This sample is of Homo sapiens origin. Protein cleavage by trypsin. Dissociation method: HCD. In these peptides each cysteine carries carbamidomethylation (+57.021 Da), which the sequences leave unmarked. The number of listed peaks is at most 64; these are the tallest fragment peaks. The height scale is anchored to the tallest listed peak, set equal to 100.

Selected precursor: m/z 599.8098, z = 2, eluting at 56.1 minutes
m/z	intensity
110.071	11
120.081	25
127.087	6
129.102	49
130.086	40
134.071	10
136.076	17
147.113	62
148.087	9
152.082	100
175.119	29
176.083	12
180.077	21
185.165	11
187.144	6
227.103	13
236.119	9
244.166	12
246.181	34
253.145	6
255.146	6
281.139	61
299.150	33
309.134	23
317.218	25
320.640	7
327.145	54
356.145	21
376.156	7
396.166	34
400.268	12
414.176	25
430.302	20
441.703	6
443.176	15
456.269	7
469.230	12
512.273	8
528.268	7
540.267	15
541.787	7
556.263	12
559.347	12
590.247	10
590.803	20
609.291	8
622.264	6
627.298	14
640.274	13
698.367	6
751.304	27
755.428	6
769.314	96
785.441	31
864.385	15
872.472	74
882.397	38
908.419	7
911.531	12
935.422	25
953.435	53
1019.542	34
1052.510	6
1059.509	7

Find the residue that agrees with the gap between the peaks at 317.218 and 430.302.
The interval measures 113.084 and matches leucine or isoleucine (L/I), residue mass 113.084.

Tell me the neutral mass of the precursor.
The neutral mass is 1197.605 Da, from (m/z − 1.00728) × 2.

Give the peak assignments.
ion	m/z
a1+	152.082
b6+	769.314
y8+	872.472
y1+	147.113
b2+	327.145
b8+	953.435
y1-H2O+	129.102
y1-NH3+	130.086
b7+	882.397
y2+	246.181
b3-H2O+	396.166
y9+	1019.542
a2+	299.150
y7+	785.441
b6-H2O+	751.304
b3+	414.176
y3+	317.218
Imm-F	120.081
b8-H2O+	935.422
b2-H2O+	309.134
int(PEE)	356.145
b1+	180.077
p-H2O++	590.803
y4+	430.302
int(PEEIA)	540.267
b7-H2O+	864.385
int(SPEE)	443.176
b5+	640.274
int(PE)	227.103
int(PEEI)	469.230
y5+	559.347
Imm-H	110.071
b6-H2O++	376.156
b5++	320.640
b9+	1052.510
b5-H2O+	622.264
b7++	441.703

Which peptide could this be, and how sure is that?
(ac)-HFSPEEIAVK (confidence 99%)